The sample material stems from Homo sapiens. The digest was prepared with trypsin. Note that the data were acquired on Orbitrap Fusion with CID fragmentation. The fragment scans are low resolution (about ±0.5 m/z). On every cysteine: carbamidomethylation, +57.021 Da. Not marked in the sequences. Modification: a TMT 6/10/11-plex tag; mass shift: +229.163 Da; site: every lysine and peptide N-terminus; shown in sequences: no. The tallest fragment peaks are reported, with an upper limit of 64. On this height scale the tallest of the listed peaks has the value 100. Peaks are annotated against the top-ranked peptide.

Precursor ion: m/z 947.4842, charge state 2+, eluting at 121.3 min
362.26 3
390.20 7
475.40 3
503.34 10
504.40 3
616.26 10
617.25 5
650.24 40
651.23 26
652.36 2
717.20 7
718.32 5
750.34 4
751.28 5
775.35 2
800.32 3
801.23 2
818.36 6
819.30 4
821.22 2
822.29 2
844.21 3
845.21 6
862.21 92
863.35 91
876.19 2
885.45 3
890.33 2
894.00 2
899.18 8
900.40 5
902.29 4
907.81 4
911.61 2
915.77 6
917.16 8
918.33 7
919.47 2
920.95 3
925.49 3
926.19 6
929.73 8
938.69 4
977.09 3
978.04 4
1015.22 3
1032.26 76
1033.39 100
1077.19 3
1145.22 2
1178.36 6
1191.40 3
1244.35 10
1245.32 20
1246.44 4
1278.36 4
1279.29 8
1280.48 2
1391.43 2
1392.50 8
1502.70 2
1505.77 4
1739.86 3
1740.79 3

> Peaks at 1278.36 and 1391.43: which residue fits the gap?
The difference is 113.07, which corresponds to leucine or isoleucine (L/I), residue mass 113.08.

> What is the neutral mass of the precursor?
1892.954 Da = 2 × (m/z − 1.00728).

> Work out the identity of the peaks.
362.26 a1; 390.20 b1; 503.34 b2; 504.40 b2 13C; 616.26 b3; 617.25 b3 13C; 650.24 y6; 717.20 b4; 800.32 b5-H2O; 801.23 b5-H2O 13C; 818.36 b5; 819.30 b5 13C; 844.21 y8-H2O; 845.21 y8-NH3; 862.21 y8; 899.18 b6-H2O; 917.16 b6; 1032.26 b7; 1244.35 b9; 1278.36 y12; 1391.43 y13

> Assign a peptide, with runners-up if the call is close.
{"CILTTVDPDTGVMSR": "99%"}

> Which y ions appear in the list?
y6, y8, y12 and y13.

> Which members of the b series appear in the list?
b1, b2, b3, b4, b5, b6, b7 and b9.

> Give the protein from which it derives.
Mitochondrial amidoxime-reducing component 1 (MTARC1, Q5VT66), residues 273 to 287.